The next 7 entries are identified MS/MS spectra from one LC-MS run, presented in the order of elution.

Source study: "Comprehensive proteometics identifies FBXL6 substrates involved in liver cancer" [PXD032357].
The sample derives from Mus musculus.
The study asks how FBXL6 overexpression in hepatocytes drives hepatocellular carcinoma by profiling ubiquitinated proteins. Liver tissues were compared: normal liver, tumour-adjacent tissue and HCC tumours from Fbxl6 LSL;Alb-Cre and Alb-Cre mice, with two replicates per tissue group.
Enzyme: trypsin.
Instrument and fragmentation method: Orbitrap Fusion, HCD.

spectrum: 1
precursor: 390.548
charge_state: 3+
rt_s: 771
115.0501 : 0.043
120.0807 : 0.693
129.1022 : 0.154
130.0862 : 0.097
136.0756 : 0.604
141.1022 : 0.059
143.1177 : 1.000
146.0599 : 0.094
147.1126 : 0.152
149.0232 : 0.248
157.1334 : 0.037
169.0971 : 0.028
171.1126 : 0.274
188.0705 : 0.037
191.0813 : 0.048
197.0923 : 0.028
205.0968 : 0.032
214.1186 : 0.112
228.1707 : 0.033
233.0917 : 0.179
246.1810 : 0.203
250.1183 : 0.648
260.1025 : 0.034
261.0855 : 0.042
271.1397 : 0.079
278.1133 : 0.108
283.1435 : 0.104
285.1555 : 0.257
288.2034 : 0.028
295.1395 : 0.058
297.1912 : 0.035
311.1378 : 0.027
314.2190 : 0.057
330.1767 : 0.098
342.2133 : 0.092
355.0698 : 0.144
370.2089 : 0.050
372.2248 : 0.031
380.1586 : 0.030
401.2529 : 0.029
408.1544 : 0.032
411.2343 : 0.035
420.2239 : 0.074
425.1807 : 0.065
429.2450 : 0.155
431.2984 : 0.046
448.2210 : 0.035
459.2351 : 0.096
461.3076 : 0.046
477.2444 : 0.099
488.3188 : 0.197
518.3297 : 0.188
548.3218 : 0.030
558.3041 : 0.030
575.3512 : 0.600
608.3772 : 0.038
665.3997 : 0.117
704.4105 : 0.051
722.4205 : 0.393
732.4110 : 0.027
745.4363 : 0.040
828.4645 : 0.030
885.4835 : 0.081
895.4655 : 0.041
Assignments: 147.1126 (y1 +K); 246.1810 (y2 +V); 488.3188 (y3 +K(gg)); 575.3512 (y4 +S); 722.4205 (y5 +F); 885.4835 (y6 +Y); 171.1126 (b2 +AV); 285.1555 (b3 +N); 448.2210 (b4 +Y); 129.1022 (y1-H2O); 130.0862 (y1-NH3); 228.1707 (y2-H2O); 704.4105 (y5-H2O); 143.1177 (a2); 420.2239 (a4); 214.1186 (int. VN); 250.1183 (int. NY-CO); 278.1133 (int. NY); 283.1435 (int. YF-CO); 311.1378 (int. YF); 314.2190 (int. K(gg)V-CO); 330.1767 (int. SK(gg)); 342.2133 (int. K(gg)V); 411.2343 (int. SK(gg)V-H2O); 425.1807 (int. NYF); 429.2450 (int. SK(gg)V); 459.2351 (int. FSK(gg)-H2O); 477.2444 (int. FSK(gg)); 120.0807 (immonium F); 136.0756 (immonium Y)
Proposed sequence: AVNYFSK(gg)VK (confident)
Calculated mass: 1168.6241 Da

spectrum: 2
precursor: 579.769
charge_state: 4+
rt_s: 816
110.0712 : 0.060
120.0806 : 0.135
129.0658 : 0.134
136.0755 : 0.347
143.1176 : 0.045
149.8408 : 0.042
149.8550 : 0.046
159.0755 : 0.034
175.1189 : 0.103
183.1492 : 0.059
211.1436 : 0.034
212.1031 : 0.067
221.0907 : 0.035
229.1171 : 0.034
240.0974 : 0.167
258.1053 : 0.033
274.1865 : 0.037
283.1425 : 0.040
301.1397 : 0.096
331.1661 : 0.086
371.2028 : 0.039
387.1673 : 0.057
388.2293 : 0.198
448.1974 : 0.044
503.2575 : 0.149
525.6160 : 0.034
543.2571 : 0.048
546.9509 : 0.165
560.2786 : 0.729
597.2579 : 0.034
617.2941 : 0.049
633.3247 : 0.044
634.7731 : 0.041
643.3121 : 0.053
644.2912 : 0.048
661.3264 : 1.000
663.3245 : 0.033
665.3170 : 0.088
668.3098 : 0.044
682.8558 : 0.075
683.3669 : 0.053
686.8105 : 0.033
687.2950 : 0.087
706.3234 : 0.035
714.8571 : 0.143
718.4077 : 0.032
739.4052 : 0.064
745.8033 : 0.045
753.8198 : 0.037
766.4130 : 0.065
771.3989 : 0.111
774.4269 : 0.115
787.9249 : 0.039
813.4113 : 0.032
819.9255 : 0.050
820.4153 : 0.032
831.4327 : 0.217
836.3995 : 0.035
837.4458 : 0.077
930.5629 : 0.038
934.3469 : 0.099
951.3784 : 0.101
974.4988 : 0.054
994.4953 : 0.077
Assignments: 175.1189 (y1 +R); 274.1865 (y2 +V); 388.2293 (y3 +N); 503.2575 (y4 +D); 560.2786 (y5 +G); 661.3264 (y6 +T); 331.1661 (y6++); 831.4327 (y8 +GI); 994.4953 (y9 +Y); 682.8558 (y11++ +K(gg)Q); 258.1053 (b2 +EQ); 371.2028 (y3-NH3); 543.2571 (y5-NH3); 643.3121 (y6-H2O); 240.0974 (b2-H2O); 387.1673 (b3-H2O); 687.2950 (b5-H2O); 934.3469 (b7-H2O); 159.0755 (int. TG); 221.0907 (int. YG); 448.1974 (int. FYH); 110.0712 (immonium H); 120.0806 (immonium F); 136.0755 (immonium Y)
Proposed sequence: EQFYHSC(cam)K(gg)QYGITGDNVR (confident)
Calculated mass: 2315.0389 Da

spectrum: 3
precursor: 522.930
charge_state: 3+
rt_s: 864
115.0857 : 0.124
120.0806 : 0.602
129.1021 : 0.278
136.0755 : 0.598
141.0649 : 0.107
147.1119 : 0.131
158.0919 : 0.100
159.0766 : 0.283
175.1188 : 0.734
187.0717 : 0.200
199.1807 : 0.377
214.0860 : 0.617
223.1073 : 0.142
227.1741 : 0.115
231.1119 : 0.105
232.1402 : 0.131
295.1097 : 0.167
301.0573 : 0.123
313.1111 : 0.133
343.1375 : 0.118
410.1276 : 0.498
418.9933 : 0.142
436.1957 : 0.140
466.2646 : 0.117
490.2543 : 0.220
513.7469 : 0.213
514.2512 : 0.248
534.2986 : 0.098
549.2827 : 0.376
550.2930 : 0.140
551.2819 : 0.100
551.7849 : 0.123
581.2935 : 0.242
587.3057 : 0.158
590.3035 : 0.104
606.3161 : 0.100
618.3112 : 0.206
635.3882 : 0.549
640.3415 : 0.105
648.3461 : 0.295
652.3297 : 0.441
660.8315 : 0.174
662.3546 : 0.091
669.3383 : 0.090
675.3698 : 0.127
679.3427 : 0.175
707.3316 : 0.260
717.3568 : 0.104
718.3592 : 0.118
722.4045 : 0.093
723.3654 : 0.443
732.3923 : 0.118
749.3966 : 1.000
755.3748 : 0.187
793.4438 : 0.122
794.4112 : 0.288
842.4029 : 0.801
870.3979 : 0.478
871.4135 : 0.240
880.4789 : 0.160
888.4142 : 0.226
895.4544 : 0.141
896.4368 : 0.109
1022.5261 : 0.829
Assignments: 147.1119 (y1 +K); 466.2646 (y4 +FTA); 581.2935 (y5 +D); 652.3297 (y6 +A); 723.3654 (y7 +A); 794.4112 (y8 +A); 895.4544 (y9 +T); 640.3415 (y12++ +K(gg)AA); 187.0717 (b2 +DA); 129.1021 (y1-H2O); 755.3748 (b7-H2O); 159.0766 (a2); 120.0806 (immonium F)
Proposed sequence: DATK(gg)AATAAADFTAK (confident)
Calculated mass: 1565.7685 Da

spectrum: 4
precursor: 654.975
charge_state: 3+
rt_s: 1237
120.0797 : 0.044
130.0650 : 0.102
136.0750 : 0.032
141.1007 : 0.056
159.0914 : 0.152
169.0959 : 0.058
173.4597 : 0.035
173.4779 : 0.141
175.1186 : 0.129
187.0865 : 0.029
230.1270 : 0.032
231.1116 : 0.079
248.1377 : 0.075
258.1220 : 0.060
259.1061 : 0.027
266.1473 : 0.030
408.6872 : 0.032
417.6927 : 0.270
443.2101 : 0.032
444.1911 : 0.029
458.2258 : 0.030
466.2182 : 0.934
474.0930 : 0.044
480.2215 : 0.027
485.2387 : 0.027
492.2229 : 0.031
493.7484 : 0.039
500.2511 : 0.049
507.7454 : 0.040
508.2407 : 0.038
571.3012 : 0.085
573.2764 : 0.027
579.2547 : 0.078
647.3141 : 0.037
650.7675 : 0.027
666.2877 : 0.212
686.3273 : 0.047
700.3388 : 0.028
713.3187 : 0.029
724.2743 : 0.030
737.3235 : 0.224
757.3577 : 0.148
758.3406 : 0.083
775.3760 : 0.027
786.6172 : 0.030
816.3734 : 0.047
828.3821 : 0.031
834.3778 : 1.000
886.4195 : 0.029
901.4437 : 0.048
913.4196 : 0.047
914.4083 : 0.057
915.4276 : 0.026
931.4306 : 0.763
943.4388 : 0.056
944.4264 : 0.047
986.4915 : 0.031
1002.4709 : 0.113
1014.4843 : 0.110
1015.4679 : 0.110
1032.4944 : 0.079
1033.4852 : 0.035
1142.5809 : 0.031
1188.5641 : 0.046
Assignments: 175.1186 (y1 +R); 492.2229 (y4 +MAD); 579.2547 (y5 +S); 666.2877 (y6 +S); 737.3235 (y7 +A); 834.3778 (y8 +P); 417.6927 (y8++); 931.4306 (y9 +P); 466.2182 (y9++); 1002.4709 (y10 +A); 775.3760 (b6); 1032.4944 (b8 +WA); 816.3734 (y8-H2O); 408.6872 (y8-H2O++); 913.4196 (y9-H2O); 914.4083 (y9-NH3); 258.1220 (b2-H2O); 259.1061 (b2-NH3); 444.1911 (b4-H2O); 686.3273 (b5-H2O); 757.3577 (b6-H2O); 758.3406 (b6-NH3); 943.4388 (b7-H2O); 944.4264 (b7-NH3); 1014.4843 (b8-H2O); 1015.4679 (b8-NH3); 507.7454 (b8-H2O++); 508.2407 (b8-NH3++); 828.3821 (b15-H2O++); 248.1377 (a2); 141.1007 (int. AP-CO); 169.0959 (int. AP); 571.3012 (int. K(gg)AWA); 120.0797 (immonium F); 159.0914 (immonium W)
Proposed sequence: QFGEK(gg)AWAPPASSMADR (confident)
Calculated mass: 1961.9054 Da

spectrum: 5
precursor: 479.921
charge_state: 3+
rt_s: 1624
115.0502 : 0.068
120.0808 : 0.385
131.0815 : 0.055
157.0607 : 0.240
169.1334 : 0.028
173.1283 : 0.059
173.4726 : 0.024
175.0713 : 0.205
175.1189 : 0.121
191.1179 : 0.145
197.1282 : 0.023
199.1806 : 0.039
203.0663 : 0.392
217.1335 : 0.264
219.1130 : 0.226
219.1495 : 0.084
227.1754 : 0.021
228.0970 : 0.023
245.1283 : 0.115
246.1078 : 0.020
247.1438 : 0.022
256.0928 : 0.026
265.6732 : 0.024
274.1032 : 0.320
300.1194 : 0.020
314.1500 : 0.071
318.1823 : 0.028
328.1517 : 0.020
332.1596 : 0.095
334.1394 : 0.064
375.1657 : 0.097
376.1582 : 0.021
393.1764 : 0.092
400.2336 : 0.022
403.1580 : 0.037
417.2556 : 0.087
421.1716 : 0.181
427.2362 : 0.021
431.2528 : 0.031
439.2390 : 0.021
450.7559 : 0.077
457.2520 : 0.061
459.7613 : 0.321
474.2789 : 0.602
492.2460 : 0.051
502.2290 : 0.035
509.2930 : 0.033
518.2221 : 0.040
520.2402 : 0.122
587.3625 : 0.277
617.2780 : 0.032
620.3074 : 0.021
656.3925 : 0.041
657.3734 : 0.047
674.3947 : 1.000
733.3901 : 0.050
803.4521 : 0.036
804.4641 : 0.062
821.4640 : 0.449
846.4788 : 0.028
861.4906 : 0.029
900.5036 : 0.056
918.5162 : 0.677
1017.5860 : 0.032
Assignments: 175.1189 (y1 +R); 417.2556 (y2 +K(gg)); 474.2789 (y3 +G); 587.3625 (y4 +I); 674.3947 (y5 +S); 821.4640 (y6 +F); 918.5162 (y7 +P); 459.7613 (y7++); 1017.5860 (y8 +V); 509.2930 (y8++); 203.0663 (b2 +SD); 274.1032 (b3 +A); 421.1716 (b4 +F); 520.2402 (b5 +V); 400.2336 (y2-NH3); 457.2520 (y3-NH3); 657.3734 (y5-NH3); 803.4521 (y6-H2O); 900.5036 (y7-H2O); 450.7559 (y7-H2O++); 256.0928 (b3-H2O); 403.1580 (b4-H2O); 502.2290 (b5-H2O); 175.0713 (a2); 246.1078 (a3); 393.1764 (a4); 492.2460 (a5); 169.1334 (int. VP-CO); 191.1179 (int. AF-CO); 197.1282 (int. VP); 217.1335 (int. PF-CO); 219.1130 (int. AF); 219.1495 (int. FV-CO); 245.1283 (int. PF); 247.1438 (int. FV); 314.1500 (int. PFS-H2O); 318.1823 (int. AFV); 332.1596 (int. PFS); 334.1394 (int. DAF); 120.0808 (immonium F)
Proposed sequence: SDAFVPFSIGK(gg)R (confident)
Calculated mass: 1436.7412 Da

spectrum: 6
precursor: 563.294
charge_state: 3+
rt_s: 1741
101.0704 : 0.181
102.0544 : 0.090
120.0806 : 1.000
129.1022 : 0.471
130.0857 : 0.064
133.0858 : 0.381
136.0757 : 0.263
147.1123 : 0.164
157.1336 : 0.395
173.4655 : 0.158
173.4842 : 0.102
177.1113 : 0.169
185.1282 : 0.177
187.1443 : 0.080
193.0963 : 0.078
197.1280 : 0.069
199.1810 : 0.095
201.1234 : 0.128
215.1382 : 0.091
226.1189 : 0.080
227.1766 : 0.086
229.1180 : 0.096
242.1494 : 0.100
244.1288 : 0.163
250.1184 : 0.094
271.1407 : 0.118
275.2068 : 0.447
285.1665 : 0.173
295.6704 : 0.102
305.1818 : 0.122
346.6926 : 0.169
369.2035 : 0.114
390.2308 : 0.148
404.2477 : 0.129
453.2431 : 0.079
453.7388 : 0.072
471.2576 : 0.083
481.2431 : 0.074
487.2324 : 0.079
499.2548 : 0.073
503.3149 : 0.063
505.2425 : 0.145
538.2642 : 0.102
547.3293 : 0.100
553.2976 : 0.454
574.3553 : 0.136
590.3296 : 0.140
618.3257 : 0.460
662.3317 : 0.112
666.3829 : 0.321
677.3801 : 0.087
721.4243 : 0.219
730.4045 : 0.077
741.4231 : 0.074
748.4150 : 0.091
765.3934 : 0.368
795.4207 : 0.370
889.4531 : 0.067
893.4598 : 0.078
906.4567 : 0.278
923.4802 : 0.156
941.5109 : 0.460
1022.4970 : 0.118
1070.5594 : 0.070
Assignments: 147.1123 (y1 +K); 275.2068 (y2 +K); 390.2308 (y3 +D); 553.2976 (y4 +Y); 666.3829 (y5 +I); 795.4207 (y6 +E); 923.4802 (y7 +Q); 1070.5594 (y8 +F); 505.2425 (b3 +FK(gg)D); 618.3257 (b4 +I); 765.3934 (b5 +F); 893.4598 (b6 +Q); 1022.4970 (b7 +E); 129.1022 (y1-H2O); 130.0857 (y1-NH3); 906.4567 (y7-NH3); 453.2431 (y7-H2O++); 453.7388 (y7-NH3++); 487.2324 (b3-H2O); 590.3296 (a4); 201.1234 (int. DI-CO); 229.1180 (int. DI); 244.1288 (int. DK); 471.2576 (int. K(gg)DI); 101.0704 (immonium Q); 102.0544 (immonium E); 120.0806 (immonium F); 136.0757 (immonium Y)
Proposed sequence: FK(gg)DIFQEIYDKK (confident)
Calculated mass: 1686.8617 Da
Likely interfering peptide: ALGYFAVVTGK, charge 2, m/z 563.32; its peaks: 185.1282 (b2); 242.1494 (b3); 305.1818 (y3); 404.2477 (y4); 574.3553 (y6); 721.4243 (y7); 941.5109 (y9)

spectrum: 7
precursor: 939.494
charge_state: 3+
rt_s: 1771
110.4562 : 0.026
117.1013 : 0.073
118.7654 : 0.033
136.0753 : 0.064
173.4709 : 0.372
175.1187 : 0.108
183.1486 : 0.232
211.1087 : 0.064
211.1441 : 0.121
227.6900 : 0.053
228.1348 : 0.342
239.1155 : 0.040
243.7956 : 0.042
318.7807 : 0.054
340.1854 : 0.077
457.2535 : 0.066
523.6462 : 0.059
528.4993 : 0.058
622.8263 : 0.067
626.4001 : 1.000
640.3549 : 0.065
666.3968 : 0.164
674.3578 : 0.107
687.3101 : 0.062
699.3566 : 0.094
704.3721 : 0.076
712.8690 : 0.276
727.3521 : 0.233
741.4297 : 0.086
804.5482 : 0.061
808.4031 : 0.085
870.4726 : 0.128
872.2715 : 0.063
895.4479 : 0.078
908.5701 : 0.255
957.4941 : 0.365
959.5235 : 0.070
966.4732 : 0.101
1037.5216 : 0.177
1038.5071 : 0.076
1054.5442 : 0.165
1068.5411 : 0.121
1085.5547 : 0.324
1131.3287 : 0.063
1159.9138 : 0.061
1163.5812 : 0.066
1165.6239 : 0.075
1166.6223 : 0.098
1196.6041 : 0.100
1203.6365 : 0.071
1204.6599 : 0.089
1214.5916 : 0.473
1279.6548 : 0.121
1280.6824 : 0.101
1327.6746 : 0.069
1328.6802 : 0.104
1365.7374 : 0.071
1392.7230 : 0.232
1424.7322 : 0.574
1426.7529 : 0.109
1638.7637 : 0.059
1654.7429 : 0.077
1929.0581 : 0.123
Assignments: 175.1187 (y1 +R); 626.4001 (y6); 741.4297 (y7 +D); 870.4726 (y8 +E); 957.4941 (y9 +S); 1085.5547 (y10 +Q); 1214.5916 (y11 +E); 1327.6746 (y12 +L); 1424.7322 (y13 +P); 712.8690 (y13++); 228.1348 (b2 +VQ); 727.3521 (b6); 895.4479 (b8 +PA); 966.4732 (b9 +A); 1037.5216 (b10 +A); 1279.6548 (b11 +K(gg)); 1392.7230 (b12 +L); 1068.5411 (y10-NH3); 1196.6041 (y11-H2O); 704.3721 (y13-NH3++); 211.1087 (b2-NH3); 699.3566 (a6); 183.1486 (int. LP-CO); 211.1441 (int. LP); 340.1854 (int. PLE); 666.3968 (int. PAAAK(gg)L); 1328.6802 (y12 13C)
Proposed sequence: VQFSQHPAAAK(gg)LPLEQSEDPAGLIR (confident)
Calculated mass: 2815.4617 Da